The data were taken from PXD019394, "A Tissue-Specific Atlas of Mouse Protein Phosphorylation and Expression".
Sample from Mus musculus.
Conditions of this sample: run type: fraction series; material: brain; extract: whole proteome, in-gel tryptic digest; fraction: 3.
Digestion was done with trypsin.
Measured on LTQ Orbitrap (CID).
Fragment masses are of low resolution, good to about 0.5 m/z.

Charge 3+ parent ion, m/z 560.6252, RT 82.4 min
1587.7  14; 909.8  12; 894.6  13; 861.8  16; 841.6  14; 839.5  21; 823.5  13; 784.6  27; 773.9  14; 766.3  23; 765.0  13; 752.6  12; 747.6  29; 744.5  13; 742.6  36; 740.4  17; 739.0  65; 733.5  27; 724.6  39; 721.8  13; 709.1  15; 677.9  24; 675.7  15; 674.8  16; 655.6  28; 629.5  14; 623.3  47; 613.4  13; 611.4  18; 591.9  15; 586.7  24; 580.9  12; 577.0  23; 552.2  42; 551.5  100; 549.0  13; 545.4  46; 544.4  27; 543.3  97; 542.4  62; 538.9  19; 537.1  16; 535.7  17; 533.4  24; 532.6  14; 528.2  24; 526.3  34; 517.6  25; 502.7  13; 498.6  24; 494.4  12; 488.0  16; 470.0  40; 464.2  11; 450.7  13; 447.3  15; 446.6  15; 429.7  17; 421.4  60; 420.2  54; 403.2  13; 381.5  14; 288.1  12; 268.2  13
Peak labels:
ion	m/z
y4	552.2
y5 +A	623.3
y6 +E	752.6
y7 +S	839.5
y7++	420.2
y8++ +V	470.0
y9++ +L	526.3
y10++ +M	591.9
y13++ +VIV	747.6
b5	498.6
b7 +ML	742.6
b8 +V	841.6
b8++	421.4
b3-H2O	268.2
b4-H2O	381.5
b6-H2O	611.4
b6 or b12++	629.5
Possible identities:
1. VSVIVMLVSEAEM[Oxidation]EK (confidence 99%)
PTMs: oxidation on M13 | Calculated mass: 1678.8521 Da | Error: +1.0 ppm | Matched intensity: 31% | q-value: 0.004 | Species: Mus musculus | Measured neutral mass: 1678.854 Da | Order not shown by the fragments: V1-S2, V3-V5, E12-K15